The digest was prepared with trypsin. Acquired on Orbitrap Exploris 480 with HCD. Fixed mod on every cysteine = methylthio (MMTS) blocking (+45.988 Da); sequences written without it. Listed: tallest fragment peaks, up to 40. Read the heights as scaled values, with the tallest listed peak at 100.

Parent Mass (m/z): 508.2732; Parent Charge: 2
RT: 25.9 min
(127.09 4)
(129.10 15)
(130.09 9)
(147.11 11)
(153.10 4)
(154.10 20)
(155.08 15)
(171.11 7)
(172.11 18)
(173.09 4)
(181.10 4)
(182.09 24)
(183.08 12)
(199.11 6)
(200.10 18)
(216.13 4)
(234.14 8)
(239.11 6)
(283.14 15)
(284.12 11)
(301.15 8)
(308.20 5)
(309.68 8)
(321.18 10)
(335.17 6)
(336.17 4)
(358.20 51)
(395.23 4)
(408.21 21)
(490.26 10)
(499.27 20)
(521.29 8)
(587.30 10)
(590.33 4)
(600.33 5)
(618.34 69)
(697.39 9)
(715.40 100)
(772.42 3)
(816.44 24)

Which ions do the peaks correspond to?
147.11 y1 | 234.14 y2 | 321.18 y3 | 408.21 y4 | 521.29 y5 | 618.34 y6 | 309.68 y6 2+ | 715.40 y7 | 358.20 y7 2+ | 816.44 y8 | 200.10 b2 | 301.15 b3 | 129.10 y1-H2O | 130.09 y1-NH3 | 216.13 y2-H2O | 600.33 y6-H2O | 697.39 y7-H2O | 182.09 b2-H2O | 183.08 b2-NH3 | 283.14 b3-H2O | 284.12 b3-NH3 | 590.33 b6-H2O | 172.11 a2 | 499.27 prec-H2O 2+ | 155.08 int. AT-H2O | 171.11 int. TP-CO | 173.09 int. AT | 181.10 int. TP-H2O | 199.11 int. TP | 308.20 int. PPL | 395.23 int. PPLS

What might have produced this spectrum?
QATPPLSSSK
Assignment confidence: 99%